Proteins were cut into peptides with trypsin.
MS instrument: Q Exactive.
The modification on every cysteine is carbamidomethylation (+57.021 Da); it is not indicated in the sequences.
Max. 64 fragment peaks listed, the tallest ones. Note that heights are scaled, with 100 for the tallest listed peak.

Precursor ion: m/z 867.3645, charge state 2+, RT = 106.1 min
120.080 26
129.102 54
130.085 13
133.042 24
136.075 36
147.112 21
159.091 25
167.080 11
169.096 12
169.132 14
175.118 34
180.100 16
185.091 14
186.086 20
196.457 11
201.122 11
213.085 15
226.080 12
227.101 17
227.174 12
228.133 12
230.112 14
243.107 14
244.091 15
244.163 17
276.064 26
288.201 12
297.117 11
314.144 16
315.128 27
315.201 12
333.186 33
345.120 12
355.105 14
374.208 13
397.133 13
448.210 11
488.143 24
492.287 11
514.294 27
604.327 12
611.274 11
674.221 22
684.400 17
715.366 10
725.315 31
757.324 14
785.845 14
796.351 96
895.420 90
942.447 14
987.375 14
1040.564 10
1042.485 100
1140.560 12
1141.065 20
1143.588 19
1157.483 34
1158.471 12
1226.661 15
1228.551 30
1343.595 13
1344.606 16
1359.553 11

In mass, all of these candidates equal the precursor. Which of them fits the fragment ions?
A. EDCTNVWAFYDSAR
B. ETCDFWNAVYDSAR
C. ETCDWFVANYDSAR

C
Ion types: b and y; matched: 5 for A, 7 for B and 9 for C.

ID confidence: 99%
Annotation:
y(1) +R: 175.118
y(3) +SA: 333.186
y(4) +D: 448.210
y(5) +Y: 611.274
y(6) +N: 725.315
y(7) +A: 796.351
y(8) +V: 895.420
y(9) +F: 1042.485
y(11) +DW: 1343.595
b(2)-H2O: 213.085
b(4)-H2O: 488.143
b(5)-H2O: 674.221
internal AN: 186.086
internal CD: 276.064
imm. F: 120.080
imm. C(cam): 133.042
imm. Y: 136.075
imm. W: 159.091
y(11)+i: 1344.606